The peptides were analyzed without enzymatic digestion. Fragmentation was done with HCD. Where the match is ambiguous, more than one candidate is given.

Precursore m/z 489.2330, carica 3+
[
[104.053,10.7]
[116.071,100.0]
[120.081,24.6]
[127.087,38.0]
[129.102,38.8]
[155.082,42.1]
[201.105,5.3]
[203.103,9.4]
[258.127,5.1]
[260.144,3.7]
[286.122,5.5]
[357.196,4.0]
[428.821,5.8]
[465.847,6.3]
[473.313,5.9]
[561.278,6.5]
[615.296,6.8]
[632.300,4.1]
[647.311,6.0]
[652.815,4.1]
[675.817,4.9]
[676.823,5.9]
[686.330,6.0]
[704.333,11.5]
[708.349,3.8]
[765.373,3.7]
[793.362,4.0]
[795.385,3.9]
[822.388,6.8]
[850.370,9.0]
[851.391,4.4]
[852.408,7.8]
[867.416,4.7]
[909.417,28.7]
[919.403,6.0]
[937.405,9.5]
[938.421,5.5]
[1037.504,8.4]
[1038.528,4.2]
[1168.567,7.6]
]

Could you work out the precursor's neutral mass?
It comes to 1464.677 Da, via (m/z − 1.00728) × 3.

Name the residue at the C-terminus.
That is proline (P).

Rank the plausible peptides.
GPMKGGSFGGRSSGSP
Match confidence: 0.99

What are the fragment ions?
104.053  immonium M
116.071  y1
120.081  immonium F
127.087  a2
155.082  b2
203.103  y2
258.127  a3
260.144  int(MK)
286.122  b3
357.196  int(PMK)
615.296  b7
632.300  b14++
647.311  y7
675.817  b15++
704.333  y8

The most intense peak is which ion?
The peak at m/z 116.071 belongs to y1, i.e. the last residue (P), charge 1+.